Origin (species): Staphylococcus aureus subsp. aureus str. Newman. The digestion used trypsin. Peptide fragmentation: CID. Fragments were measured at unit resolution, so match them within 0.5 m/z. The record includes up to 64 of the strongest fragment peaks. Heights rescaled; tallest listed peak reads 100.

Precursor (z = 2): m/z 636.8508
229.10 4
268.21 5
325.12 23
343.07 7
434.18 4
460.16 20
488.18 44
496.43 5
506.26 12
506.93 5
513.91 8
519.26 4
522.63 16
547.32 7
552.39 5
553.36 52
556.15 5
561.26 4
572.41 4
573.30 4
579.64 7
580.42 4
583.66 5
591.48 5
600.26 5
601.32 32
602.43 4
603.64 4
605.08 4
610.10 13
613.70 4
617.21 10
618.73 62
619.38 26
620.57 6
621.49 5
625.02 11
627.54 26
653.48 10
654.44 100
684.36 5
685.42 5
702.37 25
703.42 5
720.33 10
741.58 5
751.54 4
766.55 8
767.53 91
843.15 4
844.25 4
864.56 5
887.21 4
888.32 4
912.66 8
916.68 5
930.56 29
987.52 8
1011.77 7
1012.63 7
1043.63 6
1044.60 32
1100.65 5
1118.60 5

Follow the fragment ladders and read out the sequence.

Neutral mass 1271.687 Da (precursor m/z 636.8508, 2+).

y series, C-terminal end first, starting from the mass of water plus a proton (19.018):
y(n) 268.21: +249.19 = a gap, not read here
y(n) 496.43: +228.22 = possibly D + L/I, or E + V, or M + P, or N + N (order not shown)
y(n) 553.36: +56.93 = G
y(n) 654.44: +101.08 = T
y(n) 767.53: +113.09 = L/I
y(n) 930.56: +163.03 = Y
y(n) 1044.60: +114.04 = N
The whole peptide (MH+) lies 228.09 above the last y ion, matching possibly D + L/I, or E + V, or M + P, or N + N (order not shown)

b series (read from the N-terminus; start 1.007, a proton):
b2 229.10: +228.09 = possibly D + L/I, or E + V, or M + P, or N + N (order not shown)
b3 343.07: +113.97 = N
b4 506.26: +163.19 = Y
b5 619.38: +113.12 = L/I
b6 720.33: +100.95 = T
b(n) 1118.60: +398.27 = a gap, not read here
Remaining mass between the last b ion and MH+ - H2O: 136.08 = a gap, not read here

Between the cleavages of b 1118.60 and y 268.21, by the precursor mass: 113.11 = L/I

Reading, N- to C-terminus: (228.09 Da)NYLTG(228.22 Da)L(136.08 Da) (unresolved stretches are given as masses). L = Leu or Ile.

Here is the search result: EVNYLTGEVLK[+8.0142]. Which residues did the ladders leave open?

Gap 228.09 -> EV (228.111)
Gap 228.22 -> EV (228.111)
Gap 136.08 -> K[+8.0142] (136.109)
Total: 1271.685 Da calculated, 1271.687 Da from the precursor.

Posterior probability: 99%
Peak identities:
| m/z | ion |
|---|---|
| 229.10 | b2 |
| 268.21 | y2 |
| 325.12 | b3-H2O |
| 343.07 | b3 |
| 488.18 | b4-H2O |
| 496.43 | y4 |
| 506.26 | b4 |
| 513.91 | y9-H2O++ |
| 522.63 | y9++ |
| 553.36 | y5 |
| 572.41 | y10++ |
| 601.32 | b5-H2O |
| 619.38 | b5 |
| 620.57 | b5 13C |
| 654.44 | y6 |
| 702.37 | b6-H2O |
| 720.33 | b6 |
| 767.53 | y7 |
| 930.56 | y8 |
| 987.52 | b9-H2O |
| 1044.60 | y9 |
| 1100.65 | b10-H2O |
| 1118.60 | b10 |